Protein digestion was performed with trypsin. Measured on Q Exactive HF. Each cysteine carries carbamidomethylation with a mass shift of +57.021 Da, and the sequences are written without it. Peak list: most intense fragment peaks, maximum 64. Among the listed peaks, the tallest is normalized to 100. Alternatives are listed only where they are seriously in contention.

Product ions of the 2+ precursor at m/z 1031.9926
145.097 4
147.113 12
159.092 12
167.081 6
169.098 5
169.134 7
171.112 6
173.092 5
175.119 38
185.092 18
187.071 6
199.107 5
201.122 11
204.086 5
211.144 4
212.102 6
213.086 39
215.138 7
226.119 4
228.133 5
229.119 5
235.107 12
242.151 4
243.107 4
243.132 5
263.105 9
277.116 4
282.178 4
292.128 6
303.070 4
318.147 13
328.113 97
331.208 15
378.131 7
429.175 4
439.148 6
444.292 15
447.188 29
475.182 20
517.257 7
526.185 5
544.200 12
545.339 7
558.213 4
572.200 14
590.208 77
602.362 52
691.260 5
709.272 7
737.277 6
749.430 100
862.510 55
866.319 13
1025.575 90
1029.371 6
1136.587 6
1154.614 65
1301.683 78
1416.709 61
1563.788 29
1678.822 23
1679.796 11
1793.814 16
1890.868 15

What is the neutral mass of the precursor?
2061.971 Da, obtained as 2 × (m/z − 1.00728).

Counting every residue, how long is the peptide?
It has 18 residues.

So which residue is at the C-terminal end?
R = arginine.

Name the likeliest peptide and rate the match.
ATPDDFDFEYIFGTLGVR [very strong]

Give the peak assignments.
175.12 is y(1)+, 331.21 is y(3)+, 444.29 is y(4)+, 545.34 is y(5)+, 602.36 is y(6)+, 749.43 is y(7)+, 862.51 is y(8)+, 1025.58 is y(9)+, 1154.61 is y(10)+, 1301.68 is y(11)+, 1416.71 is y(12)+, 1563.79 is y(13)+, 1678.82 is y(14)+, 1793.81 is y(15)+, 1890.87 is y(16)+, 173.09 is b(2)+, 145.10 is a(2)+, 242.15 is a(3)+, 171.11 is internal LG, 185.09 is internal PD-CO, 199.11 is internal TP, 213.09 is internal PD, 215.14 is internal TL, 277.12 is internal FE, 328.11 is internal PDD, 378.13 is internal DDF, 475.18 is internal PDDF, 590.21 is internal PDDFD, 737.28 is internal PDDFDF

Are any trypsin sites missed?
There are none.

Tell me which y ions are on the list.
y1, y3, y4, y5, y6, y7, y8, y9, y10, y11, y12, y13, y14, y15 and y16.